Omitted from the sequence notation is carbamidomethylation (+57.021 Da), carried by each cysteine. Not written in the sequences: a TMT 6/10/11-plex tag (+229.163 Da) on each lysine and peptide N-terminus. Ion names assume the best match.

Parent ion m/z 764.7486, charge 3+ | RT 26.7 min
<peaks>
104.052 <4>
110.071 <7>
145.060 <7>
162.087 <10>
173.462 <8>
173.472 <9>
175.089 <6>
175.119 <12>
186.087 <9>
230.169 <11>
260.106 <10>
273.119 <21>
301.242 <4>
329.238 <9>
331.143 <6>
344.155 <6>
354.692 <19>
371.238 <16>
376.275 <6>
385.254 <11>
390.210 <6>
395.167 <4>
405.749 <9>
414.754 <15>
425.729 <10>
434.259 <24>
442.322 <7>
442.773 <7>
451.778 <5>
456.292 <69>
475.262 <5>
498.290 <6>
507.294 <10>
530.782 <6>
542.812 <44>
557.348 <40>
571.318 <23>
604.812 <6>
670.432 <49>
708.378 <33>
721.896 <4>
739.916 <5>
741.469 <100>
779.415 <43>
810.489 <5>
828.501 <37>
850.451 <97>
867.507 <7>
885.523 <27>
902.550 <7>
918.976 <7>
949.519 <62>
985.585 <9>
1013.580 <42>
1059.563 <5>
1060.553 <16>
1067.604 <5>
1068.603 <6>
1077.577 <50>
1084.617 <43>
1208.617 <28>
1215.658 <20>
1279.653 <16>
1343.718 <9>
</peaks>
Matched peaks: y1 +R 175.119, y3 +PI 385.254, y4 +A 456.292, y5 +D 571.318, y6 +H 708.378, y6^2 354.692, y7 +A 779.415, y7^2 390.210, y8 +A 850.451, y8^2 425.729, y9 +V 949.519, y9^2 475.262, y10 +Q 1077.577, y11 +M 1208.617, y11^2 604.812, y12 +A 1279.653, b1 +V 329.238, b2 +L 442.322, b3 +D 557.348, b4 +L 670.432, b5 +A 741.469, b6 +S 828.501, b7 +G 885.523, b8 +Q 1013.580, b9 +A 1084.617, b10 +M 1215.658, b11 +Q 1343.718, b16^2 918.976, b19^2 +API 1059.563, y10-NH3 1060.553, y10-NH3^2 530.782, b6-H2O 810.489, b7-H2O 867.507, a1 301.242, a8 985.585, internal SG 145.060, internal GQ 186.087, internal MQ 260.106, internal SGQ 273.119, internal QAM 331.143, internal ASGQ 344.155, internal AAHD 395.167, imm. M 104.052, imm. H 110.071, whole tag 230.169
Best match: VLDLASGQAMQVAAHDAPIR
Certainty: almost certain, 99%
Bonds covered: 18 of 19 | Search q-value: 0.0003 | Source protein: mRNA export factor GLE2 (GLE2, G0SEA3) | Location: 104-123 | Neutral mass: 2291.224 Da | Order not fixed by the main ion series: P18-I19

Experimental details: Taxonomy: Thermochaetoides thermophila. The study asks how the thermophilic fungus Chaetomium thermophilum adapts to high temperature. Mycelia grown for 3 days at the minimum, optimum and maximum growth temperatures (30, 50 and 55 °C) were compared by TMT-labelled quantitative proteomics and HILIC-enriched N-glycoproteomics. Sample conditions: strain: CGMCC 3.17990; material: mycelium; medium: CCM medium; time: 3 days growth; temperature: 30, 50 and 55 °C mixed in one TMT set; fraction: 8. Protease used: trypsin. MS instrument: Q Exactive Plus | fragmentation: HCD.